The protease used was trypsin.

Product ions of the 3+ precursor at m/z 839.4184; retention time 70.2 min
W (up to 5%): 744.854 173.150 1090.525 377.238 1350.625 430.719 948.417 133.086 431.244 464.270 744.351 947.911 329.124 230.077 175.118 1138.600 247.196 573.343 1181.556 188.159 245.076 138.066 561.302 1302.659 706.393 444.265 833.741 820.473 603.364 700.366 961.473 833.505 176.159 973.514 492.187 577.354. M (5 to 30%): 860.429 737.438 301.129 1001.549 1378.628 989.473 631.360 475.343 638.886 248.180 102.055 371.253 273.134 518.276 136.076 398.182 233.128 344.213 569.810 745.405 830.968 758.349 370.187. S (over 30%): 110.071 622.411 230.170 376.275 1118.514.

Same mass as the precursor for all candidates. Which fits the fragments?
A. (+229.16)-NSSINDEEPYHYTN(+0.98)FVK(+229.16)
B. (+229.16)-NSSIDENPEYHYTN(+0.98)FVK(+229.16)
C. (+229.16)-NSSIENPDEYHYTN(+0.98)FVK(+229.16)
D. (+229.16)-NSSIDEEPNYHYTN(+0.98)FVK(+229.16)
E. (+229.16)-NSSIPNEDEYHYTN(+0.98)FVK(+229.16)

A. b and y ion matches: 18 for A, 15 for B, 14 for C, 14 for D and 14 for E.

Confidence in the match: 0.99
Ion assignments:
| m/z | ion |
|---|---|
| 376.28 | y1 |
| 475.34 | y2 |
| 622.41 | y3 |
| 737.44 | y4 |
| 1001.55 | y6 |
| 1138.60 | y7 |
| 569.81 | y7^2 |
| 344.21 | b1 |
| 431.24 | b2 |
| 518.28 | b3 |
| 631.36 | b4 |
| 745.41 | b5 |
| 860.43 | b6 |
| 989.47 | b7 |
| 1118.51 | b8 |
| 1378.63 | b10 |
| 758.35 | b11^2 |
| 947.91 | b14^2 |
| 820.47 | y5-H2O |
| 603.36 | a4 |
| 961.47 | a7 |
| 1090.53 | a8 |
| 833.74 | precursor-NH3^3 |
| 230.08 | int ND |
| 245.08 | int DE |
| 273.13 | int YH-CO |
| 301.13 | int YH |
| 398.18 | int PYH |
| 102.06 | immonium E |
| 110.07 | immonium H |
| 136.08 | immonium Y |
| 230.17 | cleaved tag |
| 948.42 | b14^2 M+1 |